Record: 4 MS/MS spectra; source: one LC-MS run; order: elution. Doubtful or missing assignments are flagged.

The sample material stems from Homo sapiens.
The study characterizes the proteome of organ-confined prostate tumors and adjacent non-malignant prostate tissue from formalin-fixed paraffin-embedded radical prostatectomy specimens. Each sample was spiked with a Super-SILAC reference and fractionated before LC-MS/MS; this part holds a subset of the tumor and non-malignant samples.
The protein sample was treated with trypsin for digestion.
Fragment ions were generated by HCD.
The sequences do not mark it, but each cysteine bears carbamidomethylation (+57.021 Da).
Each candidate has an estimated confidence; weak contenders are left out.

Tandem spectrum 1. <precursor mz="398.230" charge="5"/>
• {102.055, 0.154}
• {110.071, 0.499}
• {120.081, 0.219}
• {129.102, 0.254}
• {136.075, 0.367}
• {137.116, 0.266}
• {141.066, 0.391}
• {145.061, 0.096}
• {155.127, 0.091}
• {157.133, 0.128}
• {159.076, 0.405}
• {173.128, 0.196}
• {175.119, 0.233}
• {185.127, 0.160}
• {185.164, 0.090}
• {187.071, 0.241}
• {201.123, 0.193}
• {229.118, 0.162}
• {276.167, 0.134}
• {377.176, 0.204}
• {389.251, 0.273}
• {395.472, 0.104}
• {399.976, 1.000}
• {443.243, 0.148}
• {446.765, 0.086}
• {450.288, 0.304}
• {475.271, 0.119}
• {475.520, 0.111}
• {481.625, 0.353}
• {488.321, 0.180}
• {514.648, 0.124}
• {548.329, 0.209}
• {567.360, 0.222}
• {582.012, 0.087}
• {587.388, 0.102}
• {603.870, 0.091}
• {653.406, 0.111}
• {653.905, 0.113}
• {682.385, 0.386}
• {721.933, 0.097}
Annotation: 175.119 y(1); 276.167 y(2); 389.251 y(3); 488.321 y(4); 587.388 y(5); 450.288 y(8)++; 603.870 y(11)++; 653.406 y(12)++; 721.933 y(13)++; 481.625 y(13)+++; 514.648 y(14)+++; 548.329 y(15)+++; 582.012 y(16)+++; 187.071 b(2); 159.076 a(2); 110.071 H immonium; 653.905 y(12)++ isotope
Candidate: AN[+0.9840]GTTVHVGIHPSKVVITR
Confidence: very high, 99%
Calculated monoisotopic mass: 1986.1011 Da; Matched intensity: 41%; Neutral mass: 1986.114 Da

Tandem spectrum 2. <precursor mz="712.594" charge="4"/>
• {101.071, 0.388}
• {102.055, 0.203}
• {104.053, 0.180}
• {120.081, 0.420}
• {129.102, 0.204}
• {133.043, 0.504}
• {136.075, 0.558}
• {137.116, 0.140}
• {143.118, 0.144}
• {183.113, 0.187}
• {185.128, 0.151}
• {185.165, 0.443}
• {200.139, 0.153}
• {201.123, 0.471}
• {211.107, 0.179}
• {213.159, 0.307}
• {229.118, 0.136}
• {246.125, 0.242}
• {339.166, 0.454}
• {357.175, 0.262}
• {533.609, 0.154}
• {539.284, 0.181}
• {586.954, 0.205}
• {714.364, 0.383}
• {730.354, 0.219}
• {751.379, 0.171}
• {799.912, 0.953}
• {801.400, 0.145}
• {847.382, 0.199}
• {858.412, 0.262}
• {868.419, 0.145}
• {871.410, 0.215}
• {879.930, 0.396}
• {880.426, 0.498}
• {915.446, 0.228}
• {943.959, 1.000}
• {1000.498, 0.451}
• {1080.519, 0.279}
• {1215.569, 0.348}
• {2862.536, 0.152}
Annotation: 751.379 y(13)++; 799.912 y(14)++; 533.609 y(14)+++; 879.930 y(15)++; 586.954 y(15)+++; 915.446 y(16)++; 943.959 y(17)++; 1000.498 y(18)++; 1080.519 y(19)++; 229.118 b(2); 357.175 b(3); 129.102 y(1)-H2O; 871.410 y(15)-NH3++; 211.107 b(2)-H2O; 339.166 b(3)-H2O; 539.284 b(5)-H2O; 102.055 a(1); 201.123 a(2); 101.071 Q immonium; 104.053 M immonium; 120.081 F immonium; 133.043 C(cam) immonium; 880.426 y(15)++ isotope
Candidate: EVQVTMCIGACPSQFRAANMHAQIK
Confidence: high, 90%
Calculated monoisotopic mass: 2846.3448 Da; Matched intensity: 66%; Protein match: Growth/differentiation factor 15 (GDF15, Q99988); Neutral mass: 2846.347 Da

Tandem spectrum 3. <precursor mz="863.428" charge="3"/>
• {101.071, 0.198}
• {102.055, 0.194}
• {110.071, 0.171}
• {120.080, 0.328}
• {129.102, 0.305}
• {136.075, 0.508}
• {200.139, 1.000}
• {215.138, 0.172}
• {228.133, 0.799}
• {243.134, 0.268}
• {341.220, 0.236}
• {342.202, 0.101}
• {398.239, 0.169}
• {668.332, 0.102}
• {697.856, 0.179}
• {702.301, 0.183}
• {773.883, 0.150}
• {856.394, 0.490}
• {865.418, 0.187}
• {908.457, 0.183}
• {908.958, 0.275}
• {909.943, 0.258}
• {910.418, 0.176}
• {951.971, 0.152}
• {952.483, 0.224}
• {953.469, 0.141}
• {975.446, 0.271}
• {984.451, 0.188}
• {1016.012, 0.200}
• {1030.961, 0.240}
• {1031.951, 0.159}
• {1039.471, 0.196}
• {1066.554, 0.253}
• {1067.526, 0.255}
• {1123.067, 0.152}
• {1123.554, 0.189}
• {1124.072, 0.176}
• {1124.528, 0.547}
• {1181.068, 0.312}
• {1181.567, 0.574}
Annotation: 668.332 y(6); 856.394 y(8); 984.451 y(9); 975.446 y(18)++; 1039.471 y(19)++; 1124.528 y(21)++; 1181.068 y(22)++; 228.133 b(2); 341.220 b(3); 398.239 b(4); 1030.961 y(19)-NH3++; 951.971 b(18)-H2O++; 200.139 a(2); 101.071 Q immonium; 120.080 F immonium; 136.075 Y immonium; 1181.567 y(22)++ isotope
Candidate: NIIGLQMGTN[+0.9840]KFASQQGMTAYGTR
Confidence: low, 60%
Close rivals: NIIGLQMGTNKFASQ[+0.9840]QGMTAYGTR - very low, 25%
The peaks do not settle the modification site.
Protein match: Calponin-1 (CNN1, P51911); Neutral mass: 2587.262 Da

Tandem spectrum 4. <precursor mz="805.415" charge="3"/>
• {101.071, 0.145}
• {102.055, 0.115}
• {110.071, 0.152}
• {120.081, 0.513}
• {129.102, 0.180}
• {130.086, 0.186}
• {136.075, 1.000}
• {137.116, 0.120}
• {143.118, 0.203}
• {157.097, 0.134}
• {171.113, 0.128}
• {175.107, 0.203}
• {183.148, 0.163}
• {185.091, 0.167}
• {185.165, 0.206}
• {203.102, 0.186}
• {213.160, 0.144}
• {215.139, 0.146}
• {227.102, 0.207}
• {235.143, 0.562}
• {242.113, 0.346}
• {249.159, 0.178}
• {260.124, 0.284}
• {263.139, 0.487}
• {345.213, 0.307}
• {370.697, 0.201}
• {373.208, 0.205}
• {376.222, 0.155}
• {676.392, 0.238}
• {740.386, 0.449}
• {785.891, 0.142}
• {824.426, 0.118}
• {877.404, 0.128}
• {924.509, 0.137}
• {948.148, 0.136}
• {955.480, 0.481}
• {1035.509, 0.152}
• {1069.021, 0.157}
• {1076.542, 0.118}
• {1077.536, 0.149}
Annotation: 785.891 y(15)++; 955.480 y(18)++; 1076.542 y(20)++; 263.139 b(2); 376.222 b(3); 129.102 y(1)-H2O; 130.086 y(1)-NH3; 235.143 a(2); 102.055 E immonium; 120.081 F immonium; 136.075 Y immonium
Candidate: YVLEPEISFTSDN[+0.9840]SFAKGPIAK
Confidence: low, 60%
Neutral mass: 2413.223 Da